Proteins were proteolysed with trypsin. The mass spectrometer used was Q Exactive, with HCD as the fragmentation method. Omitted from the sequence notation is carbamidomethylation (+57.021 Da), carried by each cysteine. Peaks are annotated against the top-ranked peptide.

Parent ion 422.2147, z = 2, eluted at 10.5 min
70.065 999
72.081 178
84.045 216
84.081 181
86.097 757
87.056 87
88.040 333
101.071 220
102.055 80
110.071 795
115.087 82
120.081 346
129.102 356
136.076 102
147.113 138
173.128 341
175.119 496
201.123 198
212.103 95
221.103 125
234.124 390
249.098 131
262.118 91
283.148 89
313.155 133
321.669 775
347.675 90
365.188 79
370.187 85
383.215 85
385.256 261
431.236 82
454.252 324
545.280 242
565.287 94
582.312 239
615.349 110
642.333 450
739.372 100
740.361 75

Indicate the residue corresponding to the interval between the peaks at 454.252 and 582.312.
A gap of 128.060 fits glutamine (Q), residue mass 128.059.

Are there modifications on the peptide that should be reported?
No, none.

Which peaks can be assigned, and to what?
m/z 84.045: imm Q-NH3
m/z 87.056: a1
m/z 101.071: imm Q
m/z 110.071: imm H
m/z 120.081: imm F
m/z 175.119: y1
m/z 234.124: a2
m/z 262.118: b2
m/z 283.148: y5-NH3^2+
m/z 383.215: y3
m/z 454.252: y4
m/z 565.287: y5-NH3
m/z 582.312: y5

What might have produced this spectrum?
* NFQAAHR | 0.99

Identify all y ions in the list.
y1, y3, y4 and y5.

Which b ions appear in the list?
b2.

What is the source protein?
PC4 and SFRS1-interacting protein (Psip1, Q99JF8), residues 291 to 297.